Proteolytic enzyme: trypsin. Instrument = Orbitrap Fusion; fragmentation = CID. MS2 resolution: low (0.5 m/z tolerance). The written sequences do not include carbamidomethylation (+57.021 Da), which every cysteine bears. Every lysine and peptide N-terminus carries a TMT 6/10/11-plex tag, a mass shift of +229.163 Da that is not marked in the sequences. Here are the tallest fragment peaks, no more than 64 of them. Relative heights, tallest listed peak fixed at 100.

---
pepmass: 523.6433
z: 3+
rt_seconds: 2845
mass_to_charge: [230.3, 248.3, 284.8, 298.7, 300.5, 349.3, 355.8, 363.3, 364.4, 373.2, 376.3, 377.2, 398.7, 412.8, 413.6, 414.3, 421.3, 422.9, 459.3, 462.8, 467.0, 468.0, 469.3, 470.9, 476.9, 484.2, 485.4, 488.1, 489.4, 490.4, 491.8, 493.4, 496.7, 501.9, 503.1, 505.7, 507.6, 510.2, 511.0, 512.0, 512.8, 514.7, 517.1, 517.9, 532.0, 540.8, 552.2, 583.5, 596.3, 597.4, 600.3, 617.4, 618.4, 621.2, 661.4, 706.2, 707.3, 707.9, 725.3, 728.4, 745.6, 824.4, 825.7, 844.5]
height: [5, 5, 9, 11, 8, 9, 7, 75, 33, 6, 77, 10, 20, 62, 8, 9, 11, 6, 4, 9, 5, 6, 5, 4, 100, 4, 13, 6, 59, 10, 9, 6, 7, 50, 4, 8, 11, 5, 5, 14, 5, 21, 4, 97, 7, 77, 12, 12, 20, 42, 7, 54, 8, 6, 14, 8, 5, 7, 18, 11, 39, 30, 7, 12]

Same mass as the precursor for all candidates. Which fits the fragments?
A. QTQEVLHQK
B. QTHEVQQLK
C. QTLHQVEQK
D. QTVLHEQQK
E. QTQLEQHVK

QTHEVQQLK (B). Matching the b and y ions to the spectrum gives 4 for A, 17 for B, 3 for C, 4 for D and 4 for E.

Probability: 99%
Interpreted peaks:
ion	m/z
b(6)++	476.9
prec-H2O+++	517.9
b(7)++	540.8
y(1)	376.3
b(4)++	363.3
b(5)++	412.8
y(2)	489.4
y(3)	617.4
b(8)++	597.4
y(4)	745.6
b(5)	824.4
b(3)	596.3
b(4)	725.3
y(5)	844.5
b(3)++	298.7
y(4)-NH3	728.4
y(2) isotope	490.4
y(1) isotope	377.2
y(3) isotope	618.4
y(4)++	373.2
y(5)++	422.9
b(2)	459.3